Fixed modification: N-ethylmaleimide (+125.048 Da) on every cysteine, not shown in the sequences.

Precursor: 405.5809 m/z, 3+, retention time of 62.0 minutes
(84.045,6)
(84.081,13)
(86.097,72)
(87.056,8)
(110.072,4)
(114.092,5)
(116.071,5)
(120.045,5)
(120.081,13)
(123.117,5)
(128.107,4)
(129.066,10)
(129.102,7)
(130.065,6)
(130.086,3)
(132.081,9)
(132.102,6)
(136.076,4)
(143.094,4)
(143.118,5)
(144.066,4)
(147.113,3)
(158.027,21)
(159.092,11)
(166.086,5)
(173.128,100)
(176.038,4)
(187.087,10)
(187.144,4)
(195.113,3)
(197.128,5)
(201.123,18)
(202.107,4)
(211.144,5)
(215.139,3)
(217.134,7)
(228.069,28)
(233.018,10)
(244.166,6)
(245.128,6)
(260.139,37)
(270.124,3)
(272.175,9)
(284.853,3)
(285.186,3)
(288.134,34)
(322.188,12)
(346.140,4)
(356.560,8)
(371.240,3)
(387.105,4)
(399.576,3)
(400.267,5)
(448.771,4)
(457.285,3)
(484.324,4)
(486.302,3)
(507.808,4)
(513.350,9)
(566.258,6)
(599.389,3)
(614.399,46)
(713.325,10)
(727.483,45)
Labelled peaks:
ion	m/z
y1 +K	147.113
y2 +P	244.166
y3 +R	400.267
y4 +I	513.350
y5 +T	614.399
y6 +I	727.483
y7++ +W	457.285
y8++ +T	507.808
b2 +SL	201.123
y1-H2O	129.102
y1-NH3	130.086
y7-NH3++	448.771
a2	173.128
precursor-H2O+++	399.576
int(LT-CO)	187.144
int(LT-H2O)	197.128
int(LT)	215.139
int(TW-CO)	260.139
int(TW-H2O)	270.124
int(TW)	288.134
int(TIR)	371.240
int(ITIR)	484.324
imm. K-NH3	84.081
imm. L/I	86.097
imm. W	159.092
Peptide call: SLTWITIRPK
How sure: secure, 99%
PTMs: none
Monoisotopic mass: 1213.7183 Da
Backbone bonds with an ion: 8 of 9
Protein match: Serine/threonine-protein phosphatase Pgam5, mitochondrial (pgam-5, Q09422)
Protein's organism: Caenorhabditis elegans
Order not shown by the fragments: S1-L2

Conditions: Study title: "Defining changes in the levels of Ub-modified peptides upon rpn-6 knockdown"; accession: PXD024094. Biological source: Caenorhabditis elegans. Worms lysed in urea, trypsin digested, diGly (K-ε-GG) antibody enrichment of Ub-peptides, C18 StageTip cleanup, label-free LC-MS/MS on Q Exactive Plus. The sample: material: whole worms; genotype: wild type; time: day 5 of adulthood; extract: diGly (K-ε-GG) peptide enrichment; treatment: vector RNAi (control). Protease: trypsin. The fragmentation method was HCD.